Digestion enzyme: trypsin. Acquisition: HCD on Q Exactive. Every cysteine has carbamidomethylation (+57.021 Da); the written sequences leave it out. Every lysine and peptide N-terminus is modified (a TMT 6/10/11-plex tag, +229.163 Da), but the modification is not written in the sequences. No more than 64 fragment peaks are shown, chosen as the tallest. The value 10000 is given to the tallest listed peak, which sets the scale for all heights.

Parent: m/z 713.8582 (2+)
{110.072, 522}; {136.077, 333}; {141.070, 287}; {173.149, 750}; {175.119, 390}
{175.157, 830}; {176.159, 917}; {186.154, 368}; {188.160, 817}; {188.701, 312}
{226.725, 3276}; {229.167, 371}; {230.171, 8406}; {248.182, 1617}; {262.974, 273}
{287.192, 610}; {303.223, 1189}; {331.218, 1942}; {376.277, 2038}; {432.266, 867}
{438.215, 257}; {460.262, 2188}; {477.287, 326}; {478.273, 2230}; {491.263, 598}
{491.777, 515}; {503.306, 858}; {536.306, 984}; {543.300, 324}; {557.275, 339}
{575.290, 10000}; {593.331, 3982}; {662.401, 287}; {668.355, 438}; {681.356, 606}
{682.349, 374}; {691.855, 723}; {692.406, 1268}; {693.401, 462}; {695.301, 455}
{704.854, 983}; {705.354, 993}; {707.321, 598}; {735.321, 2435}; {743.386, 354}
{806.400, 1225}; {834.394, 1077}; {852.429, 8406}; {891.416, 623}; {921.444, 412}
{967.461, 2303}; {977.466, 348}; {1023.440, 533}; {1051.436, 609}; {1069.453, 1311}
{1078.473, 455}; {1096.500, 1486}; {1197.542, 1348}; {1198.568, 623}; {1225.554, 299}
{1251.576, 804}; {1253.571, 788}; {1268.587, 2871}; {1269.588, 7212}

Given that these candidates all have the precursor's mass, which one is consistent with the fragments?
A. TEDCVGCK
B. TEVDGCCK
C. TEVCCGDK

A - TEDCVGCK. The counts of b and y ions that match are 14 for A, 8 for B and 6 for C.

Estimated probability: 0.90
Explained peaks:
m/z 575.29: b(3)
m/z 230.17: whole tag
m/z 852.43: y(5)
m/z 593.33: y(3)
m/z 735.32: b(4)
m/z 967.46: y(6)
m/z 460.26: b(2)
m/z 376.28: y(1)
m/z 331.22: b(1)
m/z 1096.50: y(7)
m/z 692.41: y(4)
m/z 806.40: a(5)
m/z 303.22: a(1)
m/z 834.39: b(5)
m/z 705.35: prec-NH3^2
m/z 536.31: y(2)
m/z 704.85: prec-H2O^2
m/z 432.27: a(2)
m/z 891.42: b(6)
m/z 1051.44: b(7)
m/z 707.32: a(4)
m/z 1023.44: a(7)
m/z 693.40: y(4) iso1
m/z 557.28: b(3)-H2O